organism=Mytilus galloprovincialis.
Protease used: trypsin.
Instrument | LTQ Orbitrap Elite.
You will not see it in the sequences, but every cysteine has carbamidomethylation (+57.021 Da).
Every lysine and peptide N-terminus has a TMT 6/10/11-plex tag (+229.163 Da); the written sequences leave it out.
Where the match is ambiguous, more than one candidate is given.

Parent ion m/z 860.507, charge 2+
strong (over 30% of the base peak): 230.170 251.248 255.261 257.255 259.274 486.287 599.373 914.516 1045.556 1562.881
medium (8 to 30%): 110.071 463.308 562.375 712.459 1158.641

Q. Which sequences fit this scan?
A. GAQLLSDMIVSK (99%)

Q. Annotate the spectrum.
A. 914.516 [b7]; 230.170 [tag ion]; 1045.556 [b8]; 599.373 [b4]; 486.287 [b3]; 463.308 [y2]; 1158.641 [b9]; 712.459 [b5]; 562.375 [y3]

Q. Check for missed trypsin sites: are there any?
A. No missed cleavages.